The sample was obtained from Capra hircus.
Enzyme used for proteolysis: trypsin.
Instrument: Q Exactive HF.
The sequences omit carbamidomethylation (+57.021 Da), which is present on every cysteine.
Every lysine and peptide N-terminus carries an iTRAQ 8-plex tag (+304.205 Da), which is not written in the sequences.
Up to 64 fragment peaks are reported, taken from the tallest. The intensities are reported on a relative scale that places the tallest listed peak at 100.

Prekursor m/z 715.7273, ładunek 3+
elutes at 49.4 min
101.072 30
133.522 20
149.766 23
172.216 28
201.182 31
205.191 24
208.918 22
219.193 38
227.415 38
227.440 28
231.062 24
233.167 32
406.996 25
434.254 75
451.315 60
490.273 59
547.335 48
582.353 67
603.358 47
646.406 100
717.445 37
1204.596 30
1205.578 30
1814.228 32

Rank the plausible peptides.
{"EIVAEDDQVFLMK": 0.99}

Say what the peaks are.
101.072 is imm(Q), 231.062 is int(DD), 434.254 is b1+, 451.315 is y1+, 547.335 is b2+, 582.353 is y2+, 646.406 is b3+, 717.445 is b4+, 1204.596 is b8+

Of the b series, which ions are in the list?
b1, b2, b3, b4 and b8.

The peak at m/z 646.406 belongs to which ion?
Ion b3+ is the peak at m/z 646.406: the first 3 residues (EIV), charge 1+.

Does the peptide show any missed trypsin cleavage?
Missed sites: 0.